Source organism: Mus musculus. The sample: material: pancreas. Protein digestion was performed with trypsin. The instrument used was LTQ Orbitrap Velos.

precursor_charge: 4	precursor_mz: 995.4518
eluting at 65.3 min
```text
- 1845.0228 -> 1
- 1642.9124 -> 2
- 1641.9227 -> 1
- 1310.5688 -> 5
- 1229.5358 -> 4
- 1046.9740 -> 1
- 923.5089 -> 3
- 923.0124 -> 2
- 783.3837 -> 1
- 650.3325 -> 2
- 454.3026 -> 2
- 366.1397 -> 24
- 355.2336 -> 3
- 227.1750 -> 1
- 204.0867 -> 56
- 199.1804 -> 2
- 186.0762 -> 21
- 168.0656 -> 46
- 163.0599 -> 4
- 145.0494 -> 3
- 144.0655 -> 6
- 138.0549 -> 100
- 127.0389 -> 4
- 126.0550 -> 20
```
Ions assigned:
b2 +LL 227.1750
b3 +Q 355.2336
b4 +V 454.3026
a2 199.1804
HexNAc fragment oxonium 138.0549
HexNAc fragment oxonium 144.0655
HexNAc-2H2O oxonium 168.0656
HexNAc-H2O oxonium 186.0762
HexNAc oxonium 204.0867
HexHexNAc oxonium 366.1397
Y1 2+ 923.0124
Y0 1641.9227
Y1 1845.0228
Y1 2+ isotope 923.5089
Y0 isotope 1642.9124
Best hit: LLQVVYLHSNNITK plus an N-glycan near 2337 Da; its composition is open
ID confidence: probable